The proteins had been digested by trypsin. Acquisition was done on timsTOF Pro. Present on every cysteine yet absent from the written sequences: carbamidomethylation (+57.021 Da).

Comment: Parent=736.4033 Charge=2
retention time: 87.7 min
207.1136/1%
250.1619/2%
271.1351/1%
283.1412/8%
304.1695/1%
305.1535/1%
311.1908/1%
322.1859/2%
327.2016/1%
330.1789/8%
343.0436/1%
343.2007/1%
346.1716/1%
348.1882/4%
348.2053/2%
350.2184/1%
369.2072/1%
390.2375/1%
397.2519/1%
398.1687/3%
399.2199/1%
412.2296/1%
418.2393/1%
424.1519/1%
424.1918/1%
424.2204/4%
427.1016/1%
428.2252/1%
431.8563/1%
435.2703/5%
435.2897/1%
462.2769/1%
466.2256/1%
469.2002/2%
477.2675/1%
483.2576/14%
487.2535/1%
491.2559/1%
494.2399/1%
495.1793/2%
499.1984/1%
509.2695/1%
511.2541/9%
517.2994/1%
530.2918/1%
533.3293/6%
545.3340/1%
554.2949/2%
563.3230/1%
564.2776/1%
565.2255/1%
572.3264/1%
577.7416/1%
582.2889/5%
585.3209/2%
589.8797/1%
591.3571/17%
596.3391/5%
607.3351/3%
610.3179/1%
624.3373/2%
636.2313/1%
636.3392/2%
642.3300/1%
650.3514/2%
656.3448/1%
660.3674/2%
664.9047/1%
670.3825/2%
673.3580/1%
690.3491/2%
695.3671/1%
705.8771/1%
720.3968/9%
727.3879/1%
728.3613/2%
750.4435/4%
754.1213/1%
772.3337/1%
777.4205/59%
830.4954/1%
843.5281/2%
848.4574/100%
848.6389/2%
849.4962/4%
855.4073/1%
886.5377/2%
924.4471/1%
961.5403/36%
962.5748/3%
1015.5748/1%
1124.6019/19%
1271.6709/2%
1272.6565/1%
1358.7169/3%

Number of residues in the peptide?
13 residues.

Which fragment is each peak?
y2 (322.1859); y3 (435.2703); y5 (591.3571); y6 (720.3968); y7 (777.4205); y8 (848.4574); y9 (961.5403); y10 (1124.6019); y11 (1271.6709); y11^2+ (636.3392); b3 (348.1882); b4 (511.2541); b5 (624.3373); b6 (695.3671); y3-NH3 (418.2393); y10-NH3^2+ (554.2949); b3-H2O (330.1789); a4 (483.2576); a5 (596.3391); precursor-H2O^2+ (727.3879); internal-SFY (398.1687); internal-EGVL (399.2199); internal-FYL (424.2204)

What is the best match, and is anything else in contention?
LSFYLAGEGVLFR 0.99

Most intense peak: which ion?
m/z 848.4574 represents y8, namely the last 8 residues (AGEGVLFR), charge 1+.